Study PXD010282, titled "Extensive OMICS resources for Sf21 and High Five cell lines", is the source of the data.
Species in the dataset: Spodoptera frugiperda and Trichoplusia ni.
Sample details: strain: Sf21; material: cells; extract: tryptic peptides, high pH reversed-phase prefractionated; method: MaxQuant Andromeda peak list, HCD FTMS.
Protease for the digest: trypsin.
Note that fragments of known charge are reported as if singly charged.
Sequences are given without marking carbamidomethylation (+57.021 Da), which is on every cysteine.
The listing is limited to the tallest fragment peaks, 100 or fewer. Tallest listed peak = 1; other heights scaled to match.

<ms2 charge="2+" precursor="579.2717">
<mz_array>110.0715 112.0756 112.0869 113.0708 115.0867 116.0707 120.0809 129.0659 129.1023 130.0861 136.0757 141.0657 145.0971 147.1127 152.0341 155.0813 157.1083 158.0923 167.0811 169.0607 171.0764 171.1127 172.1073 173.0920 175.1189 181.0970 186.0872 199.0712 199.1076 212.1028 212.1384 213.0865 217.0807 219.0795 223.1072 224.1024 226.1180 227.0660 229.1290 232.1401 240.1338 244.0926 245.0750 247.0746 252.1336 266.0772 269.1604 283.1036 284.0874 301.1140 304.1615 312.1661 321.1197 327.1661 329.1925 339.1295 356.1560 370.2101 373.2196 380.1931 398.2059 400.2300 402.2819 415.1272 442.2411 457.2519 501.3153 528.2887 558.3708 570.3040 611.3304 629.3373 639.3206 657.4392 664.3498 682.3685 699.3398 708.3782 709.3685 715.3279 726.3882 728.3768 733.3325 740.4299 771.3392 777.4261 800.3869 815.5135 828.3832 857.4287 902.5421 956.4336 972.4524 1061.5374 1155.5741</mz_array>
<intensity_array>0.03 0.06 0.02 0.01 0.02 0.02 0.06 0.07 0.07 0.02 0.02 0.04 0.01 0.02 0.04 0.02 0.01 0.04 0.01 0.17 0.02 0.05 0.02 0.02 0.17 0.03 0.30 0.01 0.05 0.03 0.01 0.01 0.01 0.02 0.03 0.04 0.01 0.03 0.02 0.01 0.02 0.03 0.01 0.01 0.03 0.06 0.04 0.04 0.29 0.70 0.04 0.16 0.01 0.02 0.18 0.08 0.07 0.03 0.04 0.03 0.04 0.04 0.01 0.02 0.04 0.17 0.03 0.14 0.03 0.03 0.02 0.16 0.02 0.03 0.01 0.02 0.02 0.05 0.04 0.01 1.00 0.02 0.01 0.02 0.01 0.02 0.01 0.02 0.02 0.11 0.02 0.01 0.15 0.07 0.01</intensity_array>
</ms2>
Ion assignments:
175.1189: y1 +R
232.1401: y2 +G
329.1925: y3 +P
400.2300: y4 +A
457.2519: y5 +G
528.2887: y6 +A
629.3373: y7 +T
726.3882: y8 +P
857.4287: y9 +M
972.4524: y10 +D
186.0872: b2 +GQ
301.1140: b3 +D
157.1083: y1-H2O
312.1661: y3-NH3
611.3304: y7-H2O
708.3782: y8-H2O
709.3685: y8-NH3
169.0607: b2-NH3
283.1036: b3-H2O
284.0874: b3-NH3
415.1272: b4-NH3
158.0923: a2
129.0659: int(AG)
145.0971: int(TA-CO)
155.0813: int(PG)
171.1127: int(PT-CO)
173.0920: int(TA)
181.0970: int(PT-H2O)
199.1076: int(PT)
219.0795: int(DM-CO)
226.1180: int(GAP)
244.0926: int(QD)
247.0746: int(DM)
327.1661: int(PTAG)
398.2059: int(PTAGA)
112.0869: imm(R-NH3)
Sequences that fit:
1. GQDMPTAGAPGR 99%
Theoretical neutral mass: 1156.5295 Da; Precursor mass error: -0.6 ppm; Intensity explained: 73%; Bonds covered: 10 of 11; Precursor neutral mass: 1156.529 Da